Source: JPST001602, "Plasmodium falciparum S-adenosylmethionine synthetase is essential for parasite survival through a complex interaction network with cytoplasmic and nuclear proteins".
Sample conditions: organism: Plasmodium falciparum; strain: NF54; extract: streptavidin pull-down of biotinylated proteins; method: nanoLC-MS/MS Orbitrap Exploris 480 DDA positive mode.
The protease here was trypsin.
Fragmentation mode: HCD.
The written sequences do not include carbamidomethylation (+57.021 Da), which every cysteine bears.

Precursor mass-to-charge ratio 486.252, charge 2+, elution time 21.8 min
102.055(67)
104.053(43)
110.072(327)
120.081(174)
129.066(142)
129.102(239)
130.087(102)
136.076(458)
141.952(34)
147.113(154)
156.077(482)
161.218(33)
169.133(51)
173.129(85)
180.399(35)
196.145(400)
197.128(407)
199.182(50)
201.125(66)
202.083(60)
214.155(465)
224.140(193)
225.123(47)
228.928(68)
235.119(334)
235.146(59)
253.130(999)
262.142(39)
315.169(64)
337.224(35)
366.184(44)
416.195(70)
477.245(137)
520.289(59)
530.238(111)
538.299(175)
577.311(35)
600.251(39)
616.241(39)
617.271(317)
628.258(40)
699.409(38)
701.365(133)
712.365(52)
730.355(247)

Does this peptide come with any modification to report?
No, none to report.

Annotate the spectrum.
156.077  y1 +H
253.130  y2 +P
416.195  y3 +Y
530.238  y4 +N
617.271  y5 +S
730.355  y6 +L
235.119  y2-H2O
224.140  b2-H2O
225.123  b2-NH3
337.224  b3-H2O
538.299  b5-H2O
701.365  b6-H2O
214.155  a2
477.245  parent-H2O^2+
173.129  LS-CO internal
201.125  LS internal
202.083  SN internal
315.169  LSN internal
110.072  imm. H
136.076  imm. Y

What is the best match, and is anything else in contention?
QILSNYPH
How sure: near certain, 99%

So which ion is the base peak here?
m/z 253.130, ion y2, the last 2 residues (PH), charge 1+.

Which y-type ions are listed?
y1, y2, y3, y4, y5 and y6.